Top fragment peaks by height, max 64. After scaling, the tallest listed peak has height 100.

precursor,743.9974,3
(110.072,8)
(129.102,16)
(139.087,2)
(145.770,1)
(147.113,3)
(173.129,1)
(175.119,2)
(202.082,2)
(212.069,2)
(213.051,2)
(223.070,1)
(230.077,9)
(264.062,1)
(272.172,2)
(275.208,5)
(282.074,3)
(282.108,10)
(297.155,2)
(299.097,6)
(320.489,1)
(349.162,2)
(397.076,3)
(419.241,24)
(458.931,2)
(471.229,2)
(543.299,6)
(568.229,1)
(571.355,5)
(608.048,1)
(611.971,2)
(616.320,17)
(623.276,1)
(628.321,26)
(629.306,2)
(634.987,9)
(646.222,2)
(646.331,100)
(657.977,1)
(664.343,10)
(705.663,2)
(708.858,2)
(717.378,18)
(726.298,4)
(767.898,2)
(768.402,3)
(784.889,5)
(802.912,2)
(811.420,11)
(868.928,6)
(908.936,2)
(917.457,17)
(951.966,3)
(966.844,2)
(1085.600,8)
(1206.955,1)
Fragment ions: y1 147.113, y2 275.208, y5 571.355, y10 1085.600, y10++ 543.299, y13++ 717.378, y14++ 767.898, y15++ 811.420, y16++ 868.928, y17++ 917.457, y17+++ 611.971, b2 230.077, b3 397.076, y1-H2O 129.102, y13-NH3++ 708.858, y15-NH3++ 802.912, y17-NH3++ 908.936, y18-H3PO4++ 951.966, b2-H2O 212.069, b2-NH3 213.051, b3-H3PO4 299.097, a2 202.082, int. PAQ 297.155, int. PNH 349.162, H immonium 110.072, y14++ isotope 768.402
Peptide call: DNS[Phospho]PDSTPNHPSQTTPAQKK
Confidence: secure
Modifications: phosphorylation on S3
Explained intensity: 38%
Species: Homo sapiens
Neutral mass: 2228.970 Da
Order not shown by the fragments: D1-N2, P8-H10, P11-T15, P16-Q18

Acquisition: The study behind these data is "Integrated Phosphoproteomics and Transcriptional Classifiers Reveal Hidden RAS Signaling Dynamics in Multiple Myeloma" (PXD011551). This sample is of Homo sapiens origin. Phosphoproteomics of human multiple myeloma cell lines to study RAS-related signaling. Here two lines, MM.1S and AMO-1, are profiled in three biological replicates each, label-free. Sample conditions: health: multiple myeloma; strain: AMO-1; extract: phosphopeptide enrichment (Fe3+-IMAC). Proteolysis: trypsin. Note that the data were acquired on Q Exactive Plus with HCD fragmentation.